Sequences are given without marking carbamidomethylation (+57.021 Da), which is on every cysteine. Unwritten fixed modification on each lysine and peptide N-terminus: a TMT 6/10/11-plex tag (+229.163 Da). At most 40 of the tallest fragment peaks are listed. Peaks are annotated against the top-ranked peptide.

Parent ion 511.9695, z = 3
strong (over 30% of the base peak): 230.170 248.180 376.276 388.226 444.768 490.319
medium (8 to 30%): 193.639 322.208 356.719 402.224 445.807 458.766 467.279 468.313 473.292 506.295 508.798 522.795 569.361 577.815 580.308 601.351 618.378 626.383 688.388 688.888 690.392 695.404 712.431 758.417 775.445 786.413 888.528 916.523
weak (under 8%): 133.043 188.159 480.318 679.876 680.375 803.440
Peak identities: cleaved tag (230.17) | y2 (490.32) | y1 (376.28) | y3-NH3 (601.35) | b5++ (402.22) | y3 (618.38) | b5-NH3 (786.41) | b4-NH3 (626.38) | precursor-NH3+++ (506.30) | a6 (888.53) | b7++ (522.80) | b3-NH3 (569.36) | b2-NH3 (468.31) | a5 (775.45) | b1++ (193.64) | y2-NH3 (473.29) | b4++ (322.21) | b6 (916.52) | b6++ (458.77) | b5 (803.44) | imm. C(cam) (133.04)
Possible sequences:
#1 RVTGCLQNK | 0.99
Mods: only the fixed ones
Elemental formula: C59[13C]8H118N18[15N]2O18S
Calculated monoisotopic mass: 1532.8863 Da
Precursor mass error: +0.3 ppm
Backbone bonds with an ion: 6 of 8
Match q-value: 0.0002
Protein: RCC1 and BTB domain-containing protein 2 (Rcbtb2, Q6P798)
Residues whose order the peaks leave open: V2-G4

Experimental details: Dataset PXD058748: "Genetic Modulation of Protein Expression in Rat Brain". The sample material stems from Rattus norvegicus. Conditions of this sample: material: whole brain. The enzyme used for digestion was trypsin. The instrument in this experiment was Orbitrap Fusion; ions were fragmented by HCD.